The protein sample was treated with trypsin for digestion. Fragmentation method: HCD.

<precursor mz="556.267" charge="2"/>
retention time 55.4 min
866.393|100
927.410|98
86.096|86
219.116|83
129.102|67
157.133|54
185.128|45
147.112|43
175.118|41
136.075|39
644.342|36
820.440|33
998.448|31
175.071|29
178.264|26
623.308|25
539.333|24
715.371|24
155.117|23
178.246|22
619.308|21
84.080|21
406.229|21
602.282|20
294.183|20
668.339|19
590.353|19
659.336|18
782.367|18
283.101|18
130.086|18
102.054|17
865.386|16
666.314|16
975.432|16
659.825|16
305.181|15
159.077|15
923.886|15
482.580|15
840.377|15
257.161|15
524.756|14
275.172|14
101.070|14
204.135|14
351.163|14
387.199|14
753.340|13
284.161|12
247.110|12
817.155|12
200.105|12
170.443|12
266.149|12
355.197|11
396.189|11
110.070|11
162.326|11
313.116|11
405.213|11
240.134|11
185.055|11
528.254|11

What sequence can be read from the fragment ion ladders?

The precursor ion (m/z 556.267, charge 2+) has a neutral mass of 1110.519 Da.

Reading the y ions from the C-terminus, with water plus a proton (19.018) as the start:
y1 147.112: +128.094 = K
y2 275.172: +128.060 = Q
y 666.314: +391.142 = a gap, not read here
y 753.340: +87.026 = S
y 840.377: +87.037 = S
y 927.410: +87.033 = S
y 998.448: +71.038 = A
Taking the last y ion from MH+ leaves 113.08 = L/I

The steps fix LASSS[391.142 Da]QK, where a mass stands for residues that they leave open. Leu and Ile weigh the same, so both are written L.

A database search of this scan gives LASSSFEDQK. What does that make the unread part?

FED weighs 391.138, for the gap of 391.142.
The whole peptide comes to 1110.519 Da, against 1110.519 measured.

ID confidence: 99%
Assignments: {"147.112": "y1", "275.172": "y2", "666.314": "y5", "753.340": "y6", "840.377": "y7", "927.410": "y8", "998.448": "y9", "185.128": "b2", "129.102": "y1-H2O", "130.086": "y1-NH3", "257.161": "y2-H2O", "157.133": "a2", "84.080": "imm(K-NH3)", "86.096": "imm(L/I)", "101.070": "imm(Q)", "102.054": "imm(E)"}